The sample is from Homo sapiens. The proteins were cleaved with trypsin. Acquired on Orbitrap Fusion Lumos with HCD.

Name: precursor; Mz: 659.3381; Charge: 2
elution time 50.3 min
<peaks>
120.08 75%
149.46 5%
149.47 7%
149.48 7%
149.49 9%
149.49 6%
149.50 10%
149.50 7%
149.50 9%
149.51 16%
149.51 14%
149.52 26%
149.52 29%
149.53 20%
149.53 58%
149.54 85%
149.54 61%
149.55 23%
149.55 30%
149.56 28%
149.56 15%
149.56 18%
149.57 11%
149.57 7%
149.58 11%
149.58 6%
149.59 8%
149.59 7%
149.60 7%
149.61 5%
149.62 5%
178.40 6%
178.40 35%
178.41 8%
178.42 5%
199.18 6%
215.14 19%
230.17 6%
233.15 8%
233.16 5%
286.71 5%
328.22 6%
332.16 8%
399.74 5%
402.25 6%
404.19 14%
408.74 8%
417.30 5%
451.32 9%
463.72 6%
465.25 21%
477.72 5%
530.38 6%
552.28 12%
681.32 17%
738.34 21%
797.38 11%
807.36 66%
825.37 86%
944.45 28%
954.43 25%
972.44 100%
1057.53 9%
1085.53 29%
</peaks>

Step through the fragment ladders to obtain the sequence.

A precursor at m/z 659.3381 with charge 2+ means a neutral mass of 1316.662 Da.

b series, reading in from the N-terminus, initial value a proton (1.007):
b1 465.25: +464.24 = C(+57.02) with the terminal +304.21
b2 552.28: +87.03 = S
b3 681.32: +129.04 = E
b4 738.34: +57.02 = G
b5 825.37: +87.03 = S
b6 972.44: +147.07 = F
b7 1085.53: +113.09 = L/I
Beyond the last b ion, up to the whole peptide (MH+, less water): 214.13 = a gap consistent with L/I + T

Combined: (tmtpro)-C(cam)SEGSFL[214.13]. These steps give only the mass of each gap. Mass does not tell L from I, so L stands for either.

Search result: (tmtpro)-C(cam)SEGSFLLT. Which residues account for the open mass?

214.13 Da is LT, whose residues add up to 214.132.
Total: 1316.661 Da calculated, 1316.662 Da from the precursor.

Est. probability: 0.99
Ion assignments:
- y2, 233.15
- b1, 465.25
- b2, 552.28
- b3, 681.32
- b4, 738.34
- b5, 825.37
- b6, 972.44
- b7, 1085.53
- y2-H2O, 215.14
- y3-H2O, 328.22
- b5-H2O, 807.36
- b6-H2O, 954.43
- a5, 797.38
- a6, 944.45
- a7, 1057.53
- Imm-F, 120.08